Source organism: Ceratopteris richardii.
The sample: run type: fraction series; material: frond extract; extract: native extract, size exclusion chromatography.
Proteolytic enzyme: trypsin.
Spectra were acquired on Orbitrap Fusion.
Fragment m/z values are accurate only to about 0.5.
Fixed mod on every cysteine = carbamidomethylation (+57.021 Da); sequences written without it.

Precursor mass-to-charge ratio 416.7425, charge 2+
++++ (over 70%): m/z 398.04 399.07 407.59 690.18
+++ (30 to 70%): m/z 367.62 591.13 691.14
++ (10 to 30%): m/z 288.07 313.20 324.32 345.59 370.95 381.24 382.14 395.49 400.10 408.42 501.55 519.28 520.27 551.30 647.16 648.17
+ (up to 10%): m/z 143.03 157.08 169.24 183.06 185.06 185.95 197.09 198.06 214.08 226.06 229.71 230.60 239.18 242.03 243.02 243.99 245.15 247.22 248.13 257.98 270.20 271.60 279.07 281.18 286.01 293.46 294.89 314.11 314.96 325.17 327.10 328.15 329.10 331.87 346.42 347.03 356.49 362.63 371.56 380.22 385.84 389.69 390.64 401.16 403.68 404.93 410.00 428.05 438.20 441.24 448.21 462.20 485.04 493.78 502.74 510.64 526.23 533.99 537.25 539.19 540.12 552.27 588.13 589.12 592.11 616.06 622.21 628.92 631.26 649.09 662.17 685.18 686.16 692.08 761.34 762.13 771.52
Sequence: AAVETLTK, 90%
Monoisotopic mass: 831.4702 Da
Backbone bonds with an ion: 6 of 7
From protein: Uncharacterized protein (KP509_13G070400, A0A8T2TJW9)
Protein positions: 169-176
Observed mass: 831.470 Da
Identified fragments:
| m/z | ion |
|---|---|
| 143.03 | b2 |
| 214.08 | a3 |
| 242.03 | b3 |
| 248.13 | y2 |
| 345.59 | y6²⁺ |
| 370.95 | b4 |
| 381.24 | y7²⁺ |
| 407.59 | parent-H2O²⁺ |
| 462.20 | y4 |
| 591.13 | y5 |
| 592.11 | y5 13C |
| 686.16 | b7 |
| 690.18 | y6 |
| 691.14 | y6 13C |
| 761.34 | y7 |